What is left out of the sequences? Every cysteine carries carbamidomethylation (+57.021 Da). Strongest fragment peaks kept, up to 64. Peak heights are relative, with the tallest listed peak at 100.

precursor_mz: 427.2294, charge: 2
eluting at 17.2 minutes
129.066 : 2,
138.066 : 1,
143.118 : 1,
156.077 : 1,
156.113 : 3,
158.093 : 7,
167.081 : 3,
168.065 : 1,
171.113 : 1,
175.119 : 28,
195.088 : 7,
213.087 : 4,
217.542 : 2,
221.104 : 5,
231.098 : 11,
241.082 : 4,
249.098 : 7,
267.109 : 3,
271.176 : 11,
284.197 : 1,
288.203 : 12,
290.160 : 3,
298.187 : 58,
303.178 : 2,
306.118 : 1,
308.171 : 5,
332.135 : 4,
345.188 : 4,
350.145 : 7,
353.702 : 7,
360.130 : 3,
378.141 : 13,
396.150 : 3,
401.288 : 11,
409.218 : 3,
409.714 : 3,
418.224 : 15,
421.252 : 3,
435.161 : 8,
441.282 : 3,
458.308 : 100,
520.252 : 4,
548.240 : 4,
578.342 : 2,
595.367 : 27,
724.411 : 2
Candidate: EEHGILR
Chance of being right: 0.50
Could also be: EEHGIIR, probability 0.50
Observed mass: 852.444 Da
Peak labels (best match): 175.119 y1; 288.203 y2; 401.288 y3; 458.308 y4; 595.367 y5; 298.187 y5 2+; 724.411 y6; 396.150 b3; 158.093 y1-NH3; 271.176 y2-NH3; 441.282 y4-NH3; 578.342 y5-NH3; 353.702 y6-H2O 2+; 241.082 b2-H2O; 378.141 b3-H2O; 435.161 b4-H2O; 548.240 b5-H2O; 231.098 a2; 418.224 p-H2O 2+; 143.118 int(GI-CO); 171.113 int(GI); 195.088 int(HG); 249.098 int(EH-H2O); 267.109 int(EH); 284.197 int(GIL); 308.171 int(HGI); 421.252 int(HGIL)

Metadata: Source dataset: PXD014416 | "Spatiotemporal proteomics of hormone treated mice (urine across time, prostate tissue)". The sample analysed here came from Mus musculus. Experimental condition: material: urine; treatment: untreated (before hormone pellet); time: 0 weeks. The digest was prepared with trypsin. The peptide ions were fragmented by HCD; the mass spectrometer was Q Exactive.